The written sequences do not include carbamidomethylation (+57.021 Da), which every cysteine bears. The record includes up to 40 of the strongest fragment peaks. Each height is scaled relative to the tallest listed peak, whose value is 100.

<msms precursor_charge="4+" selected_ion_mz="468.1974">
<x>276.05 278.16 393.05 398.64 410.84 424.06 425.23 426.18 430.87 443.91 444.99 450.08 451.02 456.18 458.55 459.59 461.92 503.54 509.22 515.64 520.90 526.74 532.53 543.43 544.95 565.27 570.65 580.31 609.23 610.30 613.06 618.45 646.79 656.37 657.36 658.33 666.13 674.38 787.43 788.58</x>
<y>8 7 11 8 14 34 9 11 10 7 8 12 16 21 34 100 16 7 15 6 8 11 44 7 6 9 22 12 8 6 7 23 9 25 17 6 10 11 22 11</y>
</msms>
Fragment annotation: y3 +NYK at 424.06; y5 +GV at 580.31; y10++ at 646.79; y12+++ +SK at 503.54; y13+++ +S at 532.53; y14+++ +D at 570.65; b2 +CD at 276.05; b4 +SS at 450.08; b9+++ at 393.05; b11++ +NG at 674.38; y3 isotope at 425.23
Call: CDSSKWCHDNGVNYK
Est. probability: 99%
Alternatives: none
Precursor mass error: +1.9 ppm
Matched intensity: 28%
Bonds covered: 9 of 14
Protein match: Fibronectin (Fn1, P11276)
Protein's organism: Mus musculus
Measured neutral mass: 1868.760 Da

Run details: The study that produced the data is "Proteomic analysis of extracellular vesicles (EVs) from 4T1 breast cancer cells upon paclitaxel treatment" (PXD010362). Taxonomy: Mus musculus. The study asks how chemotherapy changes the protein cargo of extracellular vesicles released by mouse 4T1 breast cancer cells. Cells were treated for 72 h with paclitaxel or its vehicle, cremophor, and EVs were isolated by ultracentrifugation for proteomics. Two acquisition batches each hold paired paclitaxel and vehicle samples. Recorded for this sample: strain: 4T1; material: extracellular vesicles; treatment: vehicle (cremophor); time: 72 h; medium: EV-depleted medium with 5% FBS. These spectra were measured on LTQ Orbitrap Elite. Fragments were measured at unit resolution, so match them within 0.5 m/z.